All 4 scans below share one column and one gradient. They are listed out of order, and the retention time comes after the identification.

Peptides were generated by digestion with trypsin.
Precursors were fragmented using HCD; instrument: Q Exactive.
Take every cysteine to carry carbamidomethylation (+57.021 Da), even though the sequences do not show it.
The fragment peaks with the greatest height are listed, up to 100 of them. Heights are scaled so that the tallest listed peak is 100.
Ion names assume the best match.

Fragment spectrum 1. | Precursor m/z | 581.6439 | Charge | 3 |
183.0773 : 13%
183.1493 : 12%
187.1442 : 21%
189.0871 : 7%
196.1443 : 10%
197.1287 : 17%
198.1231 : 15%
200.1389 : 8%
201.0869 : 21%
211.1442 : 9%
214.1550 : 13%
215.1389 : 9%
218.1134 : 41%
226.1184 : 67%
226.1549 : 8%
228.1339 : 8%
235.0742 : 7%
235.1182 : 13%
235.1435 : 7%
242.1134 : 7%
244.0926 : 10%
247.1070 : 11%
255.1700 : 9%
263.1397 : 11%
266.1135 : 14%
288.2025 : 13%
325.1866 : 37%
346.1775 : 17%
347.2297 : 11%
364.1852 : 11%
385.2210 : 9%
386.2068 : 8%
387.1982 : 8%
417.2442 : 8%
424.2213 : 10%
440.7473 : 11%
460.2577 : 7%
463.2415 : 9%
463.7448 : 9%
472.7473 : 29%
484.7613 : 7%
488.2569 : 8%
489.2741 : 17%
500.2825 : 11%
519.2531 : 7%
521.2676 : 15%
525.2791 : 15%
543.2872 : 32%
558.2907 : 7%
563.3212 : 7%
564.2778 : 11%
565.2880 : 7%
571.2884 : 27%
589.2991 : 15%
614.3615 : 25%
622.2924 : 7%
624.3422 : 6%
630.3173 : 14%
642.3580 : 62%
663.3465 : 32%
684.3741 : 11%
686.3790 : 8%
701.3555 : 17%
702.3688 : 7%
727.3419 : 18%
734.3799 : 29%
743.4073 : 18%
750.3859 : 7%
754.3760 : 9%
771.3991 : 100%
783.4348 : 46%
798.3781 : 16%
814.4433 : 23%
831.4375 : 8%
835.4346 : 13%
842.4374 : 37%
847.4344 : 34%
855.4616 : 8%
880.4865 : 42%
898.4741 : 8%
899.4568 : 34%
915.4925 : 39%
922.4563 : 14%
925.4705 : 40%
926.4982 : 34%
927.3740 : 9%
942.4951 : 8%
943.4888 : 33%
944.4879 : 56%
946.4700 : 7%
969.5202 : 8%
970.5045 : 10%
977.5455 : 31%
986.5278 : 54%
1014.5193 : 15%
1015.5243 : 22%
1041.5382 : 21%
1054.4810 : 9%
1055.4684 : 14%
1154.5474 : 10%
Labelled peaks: 622.2924 (y5), 750.3859 (y6), 847.4344 (y7), 424.2213 (y7++), 944.4879 (y8), 472.7473 (y8++), 1041.5382 (y9), 521.2676 (y9++), 226.1184 (b2), 325.1866 (b3), 488.2569 (b4), 589.2991 (b5), 200.1389 (y2-H2O), 558.2907 (y5-CH4SO), 686.3790 (y6-CH4SO), 783.4348 (y7-CH4SO), 880.4865 (y8-CH4SO), 440.7473 (y8-CH4SO++), 463.7448 (y8-H2O++), 977.5455 (y9-CH4SO), 489.2741 (y9-CH4SO++), 701.3555 (y12-NH3++), 571.2884 (b5-H2O), 684.3741 (b6-H2O), 754.3760 (b13-H2O++), 198.1231 (a2), 460.2577 (a4), 346.1775 (internal-VYT-H2O), 364.1852 (internal-VYT), 386.2068 (internal-KEQ), 727.3419 (internal-PPKEQM(ox))
Proposed sequence: PQVYTIPPPKEQM(ox)AK
Posterior probability: 99%
Eluted at 26.2 min

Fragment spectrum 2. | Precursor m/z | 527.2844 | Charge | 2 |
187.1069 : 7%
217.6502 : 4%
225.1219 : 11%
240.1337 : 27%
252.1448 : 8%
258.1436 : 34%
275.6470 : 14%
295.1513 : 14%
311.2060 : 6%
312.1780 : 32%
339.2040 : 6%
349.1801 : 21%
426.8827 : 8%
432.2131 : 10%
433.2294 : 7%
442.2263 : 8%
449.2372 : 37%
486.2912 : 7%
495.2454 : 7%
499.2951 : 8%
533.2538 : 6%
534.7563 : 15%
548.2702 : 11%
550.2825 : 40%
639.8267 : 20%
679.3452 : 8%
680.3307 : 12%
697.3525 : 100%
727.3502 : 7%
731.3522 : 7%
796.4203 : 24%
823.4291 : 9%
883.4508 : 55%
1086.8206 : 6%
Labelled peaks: 312.1780 (y2), 449.2372 (y3), 550.2825 (y4), 275.6470 (y4++), 697.3525 (y5), 349.1801 (y5++), 796.4203 (y6), 883.4508 (y7), 442.2263 (y7++), 258.1436 (b3), 295.1513 (y2-NH3), 432.2131 (y3-NH3), 533.2538 (y4-NH3), 679.3452 (y5-H2O), 680.3307 (y5-NH3), 433.2294 (y7-H2O++), 240.1337 (b3-H2O), 339.2040 (b4-H2O), 187.1069 (internal-SV)
Proposed sequence: GLSVFTHHR
Posterior probability: 99%
Eluted at 32.8 min

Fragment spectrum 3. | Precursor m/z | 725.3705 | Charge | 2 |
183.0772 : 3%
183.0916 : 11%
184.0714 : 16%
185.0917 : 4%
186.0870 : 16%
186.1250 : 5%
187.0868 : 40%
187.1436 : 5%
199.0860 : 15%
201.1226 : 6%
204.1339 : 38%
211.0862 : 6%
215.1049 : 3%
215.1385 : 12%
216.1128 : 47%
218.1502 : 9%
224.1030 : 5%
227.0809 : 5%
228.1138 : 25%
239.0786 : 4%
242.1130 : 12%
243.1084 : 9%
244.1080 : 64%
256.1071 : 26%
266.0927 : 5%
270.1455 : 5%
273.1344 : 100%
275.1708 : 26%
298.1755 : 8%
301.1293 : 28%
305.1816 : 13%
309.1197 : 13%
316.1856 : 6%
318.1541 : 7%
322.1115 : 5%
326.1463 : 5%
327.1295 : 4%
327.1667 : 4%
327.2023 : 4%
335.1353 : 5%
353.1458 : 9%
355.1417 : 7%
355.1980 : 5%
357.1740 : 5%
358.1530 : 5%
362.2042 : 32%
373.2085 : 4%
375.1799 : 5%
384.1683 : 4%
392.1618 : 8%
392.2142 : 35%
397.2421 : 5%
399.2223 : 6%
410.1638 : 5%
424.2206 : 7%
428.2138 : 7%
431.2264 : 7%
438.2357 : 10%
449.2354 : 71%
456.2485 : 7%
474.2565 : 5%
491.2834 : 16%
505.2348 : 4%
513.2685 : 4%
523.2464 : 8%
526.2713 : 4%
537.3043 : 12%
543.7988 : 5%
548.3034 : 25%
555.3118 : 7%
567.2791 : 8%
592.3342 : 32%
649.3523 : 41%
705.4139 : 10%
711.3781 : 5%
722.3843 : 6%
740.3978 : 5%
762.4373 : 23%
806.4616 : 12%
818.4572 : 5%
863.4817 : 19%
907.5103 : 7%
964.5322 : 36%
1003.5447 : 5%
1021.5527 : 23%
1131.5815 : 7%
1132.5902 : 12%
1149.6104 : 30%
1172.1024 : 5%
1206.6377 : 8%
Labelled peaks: 218.1502 (y2), 305.1816 (y3), 392.2142 (y4), 491.2834 (y5), 592.3342 (y6), 705.4139 (y7), 806.4616 (y8), 907.5103 (y9), 964.5322 (y10), 1149.6104 (y12), 301.1293 (b2), 358.1530 (b3), 201.1226 (y2-NH3), 474.2565 (y5-NH3), 1132.5902 (y12-NH3), 273.1344 (a2), 243.1084 (internal-GQG), 298.1755 (internal-TTI-H2O), 316.1856 (internal-TTI), 373.2085 (internal-GTTI)
Proposed sequence: NWGQGTTITVSSAK
Posterior probability: 99%
Eluted at 38.7 min

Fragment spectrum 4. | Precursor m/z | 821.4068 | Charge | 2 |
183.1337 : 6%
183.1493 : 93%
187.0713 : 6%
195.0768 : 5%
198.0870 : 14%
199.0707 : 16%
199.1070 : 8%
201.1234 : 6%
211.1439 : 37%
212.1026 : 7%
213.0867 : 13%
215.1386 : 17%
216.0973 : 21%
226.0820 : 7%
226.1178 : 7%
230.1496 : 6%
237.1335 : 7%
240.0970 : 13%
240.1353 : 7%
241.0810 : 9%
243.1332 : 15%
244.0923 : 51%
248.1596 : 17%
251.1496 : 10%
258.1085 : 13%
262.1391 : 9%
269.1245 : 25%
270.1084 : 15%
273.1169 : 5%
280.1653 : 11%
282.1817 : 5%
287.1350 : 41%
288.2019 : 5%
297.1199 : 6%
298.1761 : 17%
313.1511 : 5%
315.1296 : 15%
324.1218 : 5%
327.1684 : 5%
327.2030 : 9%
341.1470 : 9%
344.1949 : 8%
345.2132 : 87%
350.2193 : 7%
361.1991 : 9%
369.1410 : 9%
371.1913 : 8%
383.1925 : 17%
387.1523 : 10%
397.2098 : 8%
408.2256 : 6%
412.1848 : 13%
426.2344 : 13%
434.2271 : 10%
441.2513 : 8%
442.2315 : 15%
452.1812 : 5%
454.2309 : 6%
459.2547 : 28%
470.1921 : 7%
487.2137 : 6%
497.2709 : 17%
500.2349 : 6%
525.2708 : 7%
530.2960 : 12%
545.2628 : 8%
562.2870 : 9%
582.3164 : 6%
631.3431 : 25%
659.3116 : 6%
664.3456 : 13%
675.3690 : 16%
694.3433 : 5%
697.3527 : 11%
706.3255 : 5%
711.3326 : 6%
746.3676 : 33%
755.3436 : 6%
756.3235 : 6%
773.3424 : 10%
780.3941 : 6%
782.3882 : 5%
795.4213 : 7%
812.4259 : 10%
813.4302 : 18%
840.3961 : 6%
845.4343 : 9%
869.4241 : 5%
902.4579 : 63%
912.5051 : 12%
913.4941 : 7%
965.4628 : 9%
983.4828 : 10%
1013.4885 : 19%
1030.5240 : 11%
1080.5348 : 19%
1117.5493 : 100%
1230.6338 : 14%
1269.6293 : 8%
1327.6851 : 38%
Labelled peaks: 248.1596 (y2), 345.2132 (y3), 459.2547 (y4), 530.2960 (y5), 631.3431 (y6), 746.3676 (y7), 845.4343 (y8), 902.4579 (y9), 1030.5240 (y10), 1117.5493 (y11), 1230.6338 (y12), 1327.6851 (y13), 664.3456 (y13++), 187.0713 (b2), 244.0923 (b3), 315.1296 (b4), 412.1848 (b5), 525.2708 (b6), 230.1496 (y2-H2O), 327.2030 (y3-H2O), 442.2315 (y4-NH3), 1013.4885 (y10-NH3), 226.0820 (b3-H2O), 297.1199 (b4-H2O), 216.0973 (a3), 287.1350 (a4), 497.2709 (a6), 183.1493 (internal-PI-CO), 199.1070 (internal-PT), 201.1234 (internal-IS), 211.1439 (internal-PI), 212.1026 (internal-NP), 226.1178 (internal-GAP), 273.1169 (internal-SQG), 280.1653 (internal-PIS-H2O), 282.1817 (internal-API), 298.1761 (internal-PIS), 313.1511 (internal-NPT), 341.1470 (internal-N(deam)GAP), 426.2344 (internal-PISQ)
Proposed sequence: AN(deam)GAPISQGVDTANPTK
Posterior probability: 98%
Eluted at 32.1 min